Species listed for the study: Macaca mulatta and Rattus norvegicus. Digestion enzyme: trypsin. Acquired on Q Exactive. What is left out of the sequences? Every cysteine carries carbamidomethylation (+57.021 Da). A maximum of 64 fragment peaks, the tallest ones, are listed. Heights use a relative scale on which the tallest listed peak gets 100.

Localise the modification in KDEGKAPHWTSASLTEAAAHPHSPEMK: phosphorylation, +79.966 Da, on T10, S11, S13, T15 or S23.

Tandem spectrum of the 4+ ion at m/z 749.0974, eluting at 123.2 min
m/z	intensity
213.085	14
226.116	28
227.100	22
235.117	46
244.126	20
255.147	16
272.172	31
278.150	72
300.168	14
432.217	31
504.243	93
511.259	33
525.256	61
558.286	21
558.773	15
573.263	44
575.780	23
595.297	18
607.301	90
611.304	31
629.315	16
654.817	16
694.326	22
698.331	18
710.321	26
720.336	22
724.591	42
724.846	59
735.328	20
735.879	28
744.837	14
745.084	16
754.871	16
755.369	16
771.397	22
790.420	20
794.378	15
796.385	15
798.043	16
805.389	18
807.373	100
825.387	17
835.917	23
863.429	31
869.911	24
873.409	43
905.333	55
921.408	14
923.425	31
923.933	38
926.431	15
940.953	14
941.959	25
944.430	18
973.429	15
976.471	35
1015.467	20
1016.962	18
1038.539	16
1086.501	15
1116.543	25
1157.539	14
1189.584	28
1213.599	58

S23 is the site: KDEGKAPHWTSASLTEAAAHPHS(ph)PEMK. ion(s): b15 2+ at 805.389, b16 2+ at 869.911 and b19 2+ at 976.471 | fits: S23 | does not fit: T15. b15 2+ at 805.389, b16 2+ at 869.911 and b19 2+ at 976.471 can be matched with the modification on S23, but not with it on S13. b15 2+ at 805.389, b16 2+ at 869.911 and b19 2+ at 976.471 can be matched with the modification on S23, but not with it on S11.

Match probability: 0.99
Matched peaks:
| m/z | ion |
|---|---|
| 278.15 | y2 |
| 504.24 | y4 |
| 244.13 | b2 |
| 558.29 | b5 |
| 629.32 | b6 |
| 863.43 | b8 |
| 432.22 | b8 2+ |
| 525.26 | b9 2+ |
| 575.78 | b10 2+ |
| 654.82 | b12 2+ |
| 698.33 | b13 2+ |
| 754.87 | b14 2+ |
| 805.39 | b15 2+ |
| 869.91 | b16 2+ |
| 940.95 | b18 2+ |
| 976.47 | b19 2+ |
| 573.26 | y5-H3PO4 |
| 710.32 | y6-H3PO4 |
| 807.37 | y7-H3PO4 |
| 944.43 | y8-H3PO4 |
| 1015.47 | y9-H3PO4 |
| 1086.50 | y10-H3PO4 |
| 1157.54 | y11-H3PO4 |
| 694.33 | y13-H3PO4 2+ |
| 794.38 | y15-H3PO4 2+ |
| 873.41 | y17-H3PO4 2+ |
| 923.93 | y18-H3PO4 2+ |
| 1016.96 | y19-H3PO4 2+ |
| 226.12 | b2-H2O |
| 227.10 | b2-NH3 |
| 611.30 | b6-H2O |
| 796.39 | b15-H2O 2+ |
| 724.59 | precursor-H3PO4 4+ |
| 744.84 | precursor-NH3 4+ |
| 235.12 | int PH |
| 724.85 | precursor-H3PO4 4+ isotope |
| 745.08 | precursor-NH3 4+ isotope |
| 755.37 | b14 2+ isotope |